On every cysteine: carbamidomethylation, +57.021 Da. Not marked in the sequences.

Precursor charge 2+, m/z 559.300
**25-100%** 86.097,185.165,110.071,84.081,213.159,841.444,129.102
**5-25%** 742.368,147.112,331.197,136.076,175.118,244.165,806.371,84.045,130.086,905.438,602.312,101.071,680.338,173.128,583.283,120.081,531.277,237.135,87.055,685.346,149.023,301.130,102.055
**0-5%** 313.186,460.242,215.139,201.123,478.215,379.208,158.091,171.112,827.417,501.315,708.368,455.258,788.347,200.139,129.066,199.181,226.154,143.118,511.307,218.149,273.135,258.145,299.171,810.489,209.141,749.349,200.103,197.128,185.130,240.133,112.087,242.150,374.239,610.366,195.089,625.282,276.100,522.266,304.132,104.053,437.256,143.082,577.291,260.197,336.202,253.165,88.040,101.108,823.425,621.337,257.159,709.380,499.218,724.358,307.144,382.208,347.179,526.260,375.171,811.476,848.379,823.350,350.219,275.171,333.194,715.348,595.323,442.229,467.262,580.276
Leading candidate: VIVGM[Oxidation]AAESPK - 99%
Mods: oxidation on M5
Elemental formula: C48H84N12O16S
Share of listed intensity explained: 64%
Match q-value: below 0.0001
Protein match: Dehydrogenase/reductase SDR family member 1 (A0A5K4F1L1)
Residues: 248-258
Protein's organism: Schistosoma mansoni
Explained peaks: y(1) at 147.11, y(2) at 244.17, y(3) at 331.20, y(4) at 460.24, y(5) at 531.28, y(6) at 602.31, y(7) at 749.35, y(8) at 806.37, y(9) at 905.44, b(2) at 213.16, y(1)-H2O at 129.10, y(1)-NH3 at 130.09, y(2)-H2O at 226.15, y(3)-H2O at 313.19, y(4)-H2O at 442.23, y(7)-CH4SO at 685.35, y(8)-CH4SO at 742.37, y(9)-CH4SO at 841.44, a(2) at 185.17, internal-AA at 143.08, internal-GM[Oxidation]A at 276.10, internal-VGM[Oxidation] at 304.13, internal-VGM[Oxidation]A at 375.17, imm. E-H2O at 84.05, imm. K-NH3 at 84.08, imm. L/I at 86.10, imm. K at 101.11, imm. E at 102.06, imm. M at 104.05

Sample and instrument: The sample was taken from Schistosoma mansoni. Sample details: material: male head; time: adult, 45 days after mouse infection; sex: male. Digestion: trypsin.